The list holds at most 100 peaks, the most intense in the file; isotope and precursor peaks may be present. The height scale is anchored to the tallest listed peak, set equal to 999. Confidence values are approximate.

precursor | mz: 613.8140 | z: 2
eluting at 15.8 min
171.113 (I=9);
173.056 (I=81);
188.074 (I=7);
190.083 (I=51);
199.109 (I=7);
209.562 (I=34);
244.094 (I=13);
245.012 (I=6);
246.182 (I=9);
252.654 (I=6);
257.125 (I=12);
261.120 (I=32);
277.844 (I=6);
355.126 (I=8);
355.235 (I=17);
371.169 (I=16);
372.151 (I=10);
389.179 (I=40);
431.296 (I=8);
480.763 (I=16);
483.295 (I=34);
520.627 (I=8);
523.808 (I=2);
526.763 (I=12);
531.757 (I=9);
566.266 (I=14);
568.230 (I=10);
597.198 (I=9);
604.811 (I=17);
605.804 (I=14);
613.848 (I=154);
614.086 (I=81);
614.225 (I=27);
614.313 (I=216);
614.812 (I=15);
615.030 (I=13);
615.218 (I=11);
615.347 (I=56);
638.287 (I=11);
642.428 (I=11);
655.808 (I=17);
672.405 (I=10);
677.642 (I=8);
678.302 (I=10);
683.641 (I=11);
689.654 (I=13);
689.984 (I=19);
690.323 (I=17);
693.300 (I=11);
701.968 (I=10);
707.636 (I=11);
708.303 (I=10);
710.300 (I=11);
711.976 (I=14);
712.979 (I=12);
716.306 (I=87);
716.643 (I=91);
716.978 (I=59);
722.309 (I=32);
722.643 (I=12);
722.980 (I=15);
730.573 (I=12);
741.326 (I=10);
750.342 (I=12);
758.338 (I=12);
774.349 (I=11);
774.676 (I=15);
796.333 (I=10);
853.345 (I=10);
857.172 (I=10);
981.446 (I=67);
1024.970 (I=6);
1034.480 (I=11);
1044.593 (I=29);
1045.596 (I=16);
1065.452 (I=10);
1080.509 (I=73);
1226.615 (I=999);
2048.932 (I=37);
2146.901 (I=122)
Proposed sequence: RMYESEGKVK
Assignment confidence: very likely, 90%
Runners-up: nothing close
Molecular formula: C52H87N15O17S; Monoisotopic mass: 1225.6125 Da; Precursor mass error: +0.8 ppm; Explained intensity: 40%; Cleavages seen: 4 of 9; Organism: Homo sapiens; Measured neutral mass: 1225.613 Da
Peak identities: 246.182 y2 | 431.296 y4 | 526.763 y9-H2O++ | 531.757 b9-H2O++ | 604.811 precursor-H2O++ | 796.333 b6 | 853.345 b7 | 981.446 b8 | 1080.509 b9 | 1226.615 precursor

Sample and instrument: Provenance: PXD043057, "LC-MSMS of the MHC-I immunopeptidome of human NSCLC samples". The sample is from Homo sapiens. Enzyme field: none; sample not digested. Spectrometer: orbitrap.